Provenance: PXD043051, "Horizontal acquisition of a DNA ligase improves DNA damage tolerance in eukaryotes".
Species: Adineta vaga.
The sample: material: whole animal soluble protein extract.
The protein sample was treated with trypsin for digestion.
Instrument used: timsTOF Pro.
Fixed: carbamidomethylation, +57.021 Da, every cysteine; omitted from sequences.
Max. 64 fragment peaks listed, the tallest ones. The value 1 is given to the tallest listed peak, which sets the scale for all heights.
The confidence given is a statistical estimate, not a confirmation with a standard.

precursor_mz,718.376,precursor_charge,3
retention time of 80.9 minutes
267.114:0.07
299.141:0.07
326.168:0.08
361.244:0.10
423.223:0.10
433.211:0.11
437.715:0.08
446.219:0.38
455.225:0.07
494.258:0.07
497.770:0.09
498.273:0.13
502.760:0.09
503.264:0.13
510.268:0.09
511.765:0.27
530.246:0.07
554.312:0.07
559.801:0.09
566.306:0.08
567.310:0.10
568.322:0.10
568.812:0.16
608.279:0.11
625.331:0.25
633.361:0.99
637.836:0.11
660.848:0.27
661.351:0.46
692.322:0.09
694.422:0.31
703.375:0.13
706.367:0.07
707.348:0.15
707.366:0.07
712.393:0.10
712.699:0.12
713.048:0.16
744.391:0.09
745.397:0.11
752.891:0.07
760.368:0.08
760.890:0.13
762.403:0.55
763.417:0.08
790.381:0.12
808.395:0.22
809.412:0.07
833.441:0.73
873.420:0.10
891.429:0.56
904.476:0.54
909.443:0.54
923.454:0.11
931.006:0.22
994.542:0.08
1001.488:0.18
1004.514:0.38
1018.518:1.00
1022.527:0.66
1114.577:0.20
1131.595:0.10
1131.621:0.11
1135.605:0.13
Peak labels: y_3 at 423.223 | y_5 at 633.361 | y_6 at 762.403 | y_7 at 833.441 | y_8 at 904.476 | y_9 at 1018.518 | y_10 at 1131.595 | y_10^2 at 566.306 | b_9 at 808.395 | b_10 at 909.443 | b_10^2 at 455.225 | b_11 at 1022.527 | b_11^2 at 511.765 | b_12 at 1135.605 | b_13^2 at 625.331 | b_14^2 at 660.848 | b_16^2 at 760.890 | b_17^2 at 809.412 | y_6-H2O at 744.391 | y_9-NH3 at 1001.488 | y_10-NH3 at 1114.577 | b_9-H2O at 790.381 | b_10-H2O at 891.429 | b_10-H2O^2 at 446.219 | b_11-H2O at 1004.514 | b_11-H2O^2 at 502.760 | prec-NH3^3 at 712.699
Possible peptides:
* IGGAH[Oxidation]ADVATLLNAAEPLFEK 65%